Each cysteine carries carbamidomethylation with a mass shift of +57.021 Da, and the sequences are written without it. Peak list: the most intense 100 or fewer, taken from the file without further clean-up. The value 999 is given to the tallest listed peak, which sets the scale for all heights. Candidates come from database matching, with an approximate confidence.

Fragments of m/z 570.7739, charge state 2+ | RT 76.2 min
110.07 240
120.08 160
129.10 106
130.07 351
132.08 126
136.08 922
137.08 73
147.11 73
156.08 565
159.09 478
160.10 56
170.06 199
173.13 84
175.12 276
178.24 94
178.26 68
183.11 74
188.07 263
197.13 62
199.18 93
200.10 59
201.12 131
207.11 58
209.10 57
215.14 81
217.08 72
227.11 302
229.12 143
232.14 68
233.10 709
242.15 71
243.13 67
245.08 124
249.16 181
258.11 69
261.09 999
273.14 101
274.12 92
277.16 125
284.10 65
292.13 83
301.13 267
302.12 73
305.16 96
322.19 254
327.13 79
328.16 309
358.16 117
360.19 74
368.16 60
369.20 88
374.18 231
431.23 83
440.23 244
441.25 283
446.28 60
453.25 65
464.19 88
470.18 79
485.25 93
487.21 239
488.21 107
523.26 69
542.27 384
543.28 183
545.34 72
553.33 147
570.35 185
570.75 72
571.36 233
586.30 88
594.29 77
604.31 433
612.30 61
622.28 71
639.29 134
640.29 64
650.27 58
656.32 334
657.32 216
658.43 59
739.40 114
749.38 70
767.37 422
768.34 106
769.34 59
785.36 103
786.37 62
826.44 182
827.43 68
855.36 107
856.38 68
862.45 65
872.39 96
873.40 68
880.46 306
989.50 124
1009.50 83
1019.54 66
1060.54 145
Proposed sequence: MELYYLTAH (prob. 99%)
Formula: C53H77N11O15S
Monoisotopic mass: 1139.5321 Da
Intensity explained: 37%
Bond coverage: 8 of 8
Observed mass: 1139.533 Da
Order not fixed by the main ion series: none
Matched peaks: imm(H) = 110.07; imm(Y) = 136.08; imm(Y) M+1 = 137.08; y1 = 156.08; y2-H2O = 209.10; y2 = 227.11; a2 = 233.10; b2 = 261.09; y3 = 328.16; b3 = 374.18; y4 = 441.25; y5-H2O = 586.30; y5 = 604.31; y6 = 767.37; y7-H2O = 862.45; y7 = 880.46; y8 = 1009.50

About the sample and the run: Derived from Moorella thermoacetica ATCC 39073. Conditions of this sample: strain: ATCC 39073. Proteolytic enzyme: trypsin. MS2 spectra: HCD, acquired on Orbitrap Fusion Lumos.